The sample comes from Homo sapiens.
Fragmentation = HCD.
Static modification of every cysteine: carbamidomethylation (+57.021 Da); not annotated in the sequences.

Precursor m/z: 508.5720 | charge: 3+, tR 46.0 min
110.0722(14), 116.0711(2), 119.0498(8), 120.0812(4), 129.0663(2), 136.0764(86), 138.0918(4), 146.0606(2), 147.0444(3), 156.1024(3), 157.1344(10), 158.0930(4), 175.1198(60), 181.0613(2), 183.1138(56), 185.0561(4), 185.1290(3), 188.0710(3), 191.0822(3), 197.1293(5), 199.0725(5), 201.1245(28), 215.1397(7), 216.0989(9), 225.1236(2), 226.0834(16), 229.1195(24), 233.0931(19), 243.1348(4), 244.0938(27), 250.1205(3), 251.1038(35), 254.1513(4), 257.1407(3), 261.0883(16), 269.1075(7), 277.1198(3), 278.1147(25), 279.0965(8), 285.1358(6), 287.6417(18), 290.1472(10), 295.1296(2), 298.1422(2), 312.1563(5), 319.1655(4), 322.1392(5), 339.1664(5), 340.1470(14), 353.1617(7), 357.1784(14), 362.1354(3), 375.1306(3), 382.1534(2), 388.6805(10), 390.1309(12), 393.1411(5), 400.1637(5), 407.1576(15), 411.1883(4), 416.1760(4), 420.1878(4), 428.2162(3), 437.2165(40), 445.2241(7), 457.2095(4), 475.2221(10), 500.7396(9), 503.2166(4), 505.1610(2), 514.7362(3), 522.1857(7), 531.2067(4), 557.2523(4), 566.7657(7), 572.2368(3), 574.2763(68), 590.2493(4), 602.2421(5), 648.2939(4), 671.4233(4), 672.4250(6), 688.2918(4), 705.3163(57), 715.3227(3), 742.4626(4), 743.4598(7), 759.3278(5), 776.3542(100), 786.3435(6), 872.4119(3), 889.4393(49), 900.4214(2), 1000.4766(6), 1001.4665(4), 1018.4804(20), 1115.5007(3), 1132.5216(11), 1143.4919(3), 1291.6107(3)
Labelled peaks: y1 at 175.1198, y2 at 290.1472, y3 at 437.2165, y4 at 574.2763, y4^2 at 287.6417, y5 at 705.3163, y5^2 at 353.1617, y6 at 776.3542, y6^2 at 388.6805, y7 at 889.4393, y7^2 at 445.2241, y8 at 1018.4804, y9 at 1132.5216, y9^2 at 566.7657, y10^2 at 648.2939, b2 at 229.1195, y1-NH3 at 158.0930, y3-NH3 at 420.1878, y4-NH3 at 557.2523, y5-NH3 at 688.2918, y6-NH3 at 759.3278, y7-NH3 at 872.4119, y8-H2O at 1000.4766, y8-H2O^2 at 500.7396, y9-NH3 at 1115.5007, a2 at 201.1245, int LA-CO at 157.1344, int LA at 185.1290, int EL-CO at 215.1397, int NE-CO at 216.0989, int EL-H2O at 225.1236, int NE-H2O at 226.0834, int EL at 243.1348, int NE at 244.0938, int YN-CO at 250.1205, int DY-CO at 251.1038, int HF-CO at 257.1407, int MH at 269.1075, int YN at 278.1147, int DY at 279.0965, int HF at 285.1358, int NEL-H2O at 339.1664, int AMH at 340.1470, int NEL at 357.1784, int DYN at 393.1411, int HFD at 400.1637, int YNE at 407.1576, int MHF at 416.1760, int NELA at 428.2162, int DYNE at 522.1857, int MHFD at 531.2067, immonium H at 110.0722, immonium F at 120.0812, immonium Y at 136.0764
Proposed peptides:
- LDYNELAMHFDR: 99%
PTMs: none | Formula: C67H98N18O21S | Monoisotopic mass: 1522.6875 Da | Bond coverage: 10 of 11 | Source protein: TBC1 domain family member 25 (TBC1D25, Q3MII6) | Protein positions: 638-649 | Precursor neutral mass: 1522.694 Da | Order not fixed by the main ion series: L1-D2